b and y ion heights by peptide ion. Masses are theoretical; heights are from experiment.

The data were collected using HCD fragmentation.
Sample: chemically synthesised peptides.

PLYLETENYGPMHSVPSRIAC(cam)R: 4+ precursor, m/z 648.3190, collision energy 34
175.119	21	y1
211.144	71	b2
374.207	31	b3
394.877	9	y10+++
430.232	13	y7++
470.908	11	y12+++
479.766	6	y8++
487.292	6	b4
489.915	17	y13+++
519.271	5	y4
523.282	28	y9++
544.270	12	y14+++
582.284	8	y15+++
591.812	33	y10++
616.334	9	b5
625.298	7	y16+++
657.332	12	y11++
658.981	7	y17+++
691.335	3	b18+++
701.995	5	y18+++
705.858	53	y12++
717.382	5	b6
734.369	100	y13++
739.690	6	y19+++
762.404	2	y6
794.044	3	y20+++
815.901	30	y14++
846.424	5	b7
859.457	4	y7
872.922	32	y15++
937.443	17	y16++
960.467	7	b8
987.967	25	y17++
1052.489	20	y18++
1109.031	7	y19++

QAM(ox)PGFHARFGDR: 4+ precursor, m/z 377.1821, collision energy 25
175.119	14	y1
200.103	1	b2
286.816	14	y7+++
290.146	1	y2
325.672	2	y5++
335.839	4	y8+++
347.138	1	b3
347.167	2	y3
354.846	6	y9+++
361.191	23	y6++
387.197	100	y10+++
429.720	32	y7++
436.208	4	y11+++
494.236	4	y4
503.254	22	y8++
531.765	46	y9++
580.291	48	y10++

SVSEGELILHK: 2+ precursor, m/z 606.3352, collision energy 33
147.113	42	y1
187.108	80	b2
274.140	18	b3
284.172	42	y2
397.256	43	y3
405.248	10	y7++
469.769	4	y8++
510.340	18	y4
513.285	37	y9++
623.424	11	y5
752.466	7	y6
809.488	61	y7
938.531	21	y8
1025.563	100	y9

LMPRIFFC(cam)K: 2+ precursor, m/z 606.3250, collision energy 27
147.113	38	y1
245.132	13	b2
307.143	24	y2
454.212	8	y3
484.263	100	y7++
549.783	18	y8++
758.438	14	b6
905.507	31	b7
967.518	81	y7
1065.537	21	b8

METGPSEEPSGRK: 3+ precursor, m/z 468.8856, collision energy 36
147.113	5	y1
261.090	17	b2
272.664	16	y5++
360.235	5	y3
362.138	2	b3
419.159	2	b4
445.222	3	y8++
447.267	18	y4
493.749	17	y9++
522.259	9	y10++
544.320	100	y5
572.783	3	y11++
673.363	23	y6
802.405	14	y7
889.437	23	y8
986.490	6	y9
1043.512	4	y10

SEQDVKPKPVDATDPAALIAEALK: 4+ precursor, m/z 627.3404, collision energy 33
147.113	7	y1
217.082	12	b2
260.197	8	y2
322.703	7	y6++
331.234	12	y3
344.169	1	b6++
345.140	6	b3
379.245	5	y7++
408.547	1	b11+++
414.763	1	y8++
432.226	1	b12+++
460.167	17	b4
460.277	13	y4
465.909	1	b13+++
498.808	10	y10++
504.251	7	b14+++
531.314	73	y5
536.602	7	b15+++
554.803	1	b10++
559.236	18	b5
583.960	2	b17+++
612.317	3	b11++
621.655	1	b18+++
644.398	70	y6
647.836	8	b12++
687.331	1	b6
698.359	4	b13++
755.873	100	b14++
757.482	29	y7
804.399	4	b15++
828.519	29	y8
839.918	23	b16++
875.436	26	b17++
899.556	4	y9
912.479	2	b8
931.978	6	b18++
996.609	2	y10
1108.600	1	b10
1223.627	1	b11
1294.664	1	b12
1395.711	1	b13
1510.738	2	b14